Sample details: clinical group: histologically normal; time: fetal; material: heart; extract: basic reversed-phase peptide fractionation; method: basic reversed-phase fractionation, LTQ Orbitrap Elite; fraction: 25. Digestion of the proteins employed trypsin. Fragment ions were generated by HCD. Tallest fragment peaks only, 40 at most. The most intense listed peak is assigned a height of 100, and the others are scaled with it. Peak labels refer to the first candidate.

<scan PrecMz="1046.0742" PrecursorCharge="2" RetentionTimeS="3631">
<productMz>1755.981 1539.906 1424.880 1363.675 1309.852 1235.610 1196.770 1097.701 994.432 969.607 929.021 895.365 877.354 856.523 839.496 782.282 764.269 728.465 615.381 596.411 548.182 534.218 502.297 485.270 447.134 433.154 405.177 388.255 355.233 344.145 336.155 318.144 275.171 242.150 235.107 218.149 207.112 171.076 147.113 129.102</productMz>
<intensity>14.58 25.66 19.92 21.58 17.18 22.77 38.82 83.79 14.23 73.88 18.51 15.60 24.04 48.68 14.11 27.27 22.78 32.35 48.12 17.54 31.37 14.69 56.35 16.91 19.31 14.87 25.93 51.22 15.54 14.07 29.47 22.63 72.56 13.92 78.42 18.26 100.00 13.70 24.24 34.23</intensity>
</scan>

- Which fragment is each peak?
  {"y1 +K": 147.113, "y2 +A": 218.149, "y3 +G": 275.171, "y4 +L": 388.255, "y5 +N": 502.297, "y6 +L": 615.381, "y7 +I": 728.465, "y8 +Q": 856.523, "y9 +L": 969.607, "y10 +K": 1097.701, "y11 +V": 1196.770, "y12 +L": 1309.852, "y13 +D": 1424.880, "y14 +D": 1539.906, "y16 +SE": 1755.981, "y17 2+ +T": 929.021, "b2 +SF": 235.107, "b3 +T": 336.155, "b7": 782.282, "b8 +L": 895.365, "b9 +V": 994.432, "b11 +KL": 1235.610, "b12 +Q": 1363.675, "y1-H2O": 129.102, "y5-NH3": 485.270, "y8-NH3": 839.496, "b3-H2O": 318.144, "b4-H2O": 405.177, "b5-H2O": 534.218, "b7-H2O": 764.269, "b8-H2O": 877.354, "a2": 207.112, "int(LQ)": 242.150, "int(DDL)": 344.145, "int(LQI)": 355.233, "int(TSED)": 433.154, "int(SEDD)": 447.134}

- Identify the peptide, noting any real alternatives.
  1. SFTSEDDLVKLQILNLGAK	very high, 99%

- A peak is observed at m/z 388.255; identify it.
  The peak at m/z 388.255 is the ion y4, which here means the last 4 residues (LGAK), charge 1+.

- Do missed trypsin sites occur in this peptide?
  1; cleavage was missed after K10.

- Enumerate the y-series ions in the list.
  y1, y2, y3, y4, y5, y6, y7, y8, y9, y10, y11, y12, y13, y14, y16 and y17.

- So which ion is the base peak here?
  The ion a2 accounts for m/z 207.112: the first 2 residues (SF), charge 1+, minus CO.